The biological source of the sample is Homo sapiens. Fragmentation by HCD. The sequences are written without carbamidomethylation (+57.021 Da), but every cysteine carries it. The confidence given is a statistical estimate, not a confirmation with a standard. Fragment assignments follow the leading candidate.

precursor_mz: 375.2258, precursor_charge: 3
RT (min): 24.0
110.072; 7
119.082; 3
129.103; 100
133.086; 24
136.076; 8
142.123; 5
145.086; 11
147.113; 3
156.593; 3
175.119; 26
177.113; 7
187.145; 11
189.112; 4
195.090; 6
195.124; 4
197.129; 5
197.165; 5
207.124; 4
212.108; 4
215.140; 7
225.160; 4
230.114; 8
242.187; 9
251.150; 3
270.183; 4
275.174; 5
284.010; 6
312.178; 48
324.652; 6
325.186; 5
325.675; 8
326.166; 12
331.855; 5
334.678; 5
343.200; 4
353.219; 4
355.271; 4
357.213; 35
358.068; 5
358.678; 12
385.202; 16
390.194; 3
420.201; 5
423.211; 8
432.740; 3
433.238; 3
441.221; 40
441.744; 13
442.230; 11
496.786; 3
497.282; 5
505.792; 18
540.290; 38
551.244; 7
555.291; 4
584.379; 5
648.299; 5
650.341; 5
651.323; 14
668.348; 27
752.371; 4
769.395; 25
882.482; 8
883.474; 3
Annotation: 175.119 y1, 312.178 y2, 156.593 y2 2+, 441.221 y3, 540.290 y4, 668.348 y5, 334.678 y5 2+, 769.395 y6, 385.202 y6 2+, 882.482 y7, 441.744 y7 2+, 505.792 y8 2+, 242.187 b2, 355.271 b3, 584.379 b5, 423.211 y3-H2O, 212.108 y3-H2O 2+, 650.341 y5-H2O, 651.323 y5-NH3, 325.675 y5-H2O 2+, 326.166 y5-NH3 2+, 752.371 y6-NH3, 432.740 y7-H2O 2+, 496.786 y8-H2O 2+, 497.282 y8-NH3 2+, 225.160 b2-NH3, 187.145 internal LT-CO, 197.129 internal LT-H2O, 215.140 internal LT, 230.114 internal TQ, 325.186 internal LTQ-H2O, 343.200 internal LTQ, 110.072 imm H, 433.238 y7-H2O 2+ M+1
Candidates, best first: {"IKLTQVEHR": 0.99}
PTMs: none
Elemental formula: C49H86N16O14
Monoisotopic mass: 1122.6509 Da
Error: +4.1 ppm
Organism: Homo sapiens
Order not shown by the fragments: none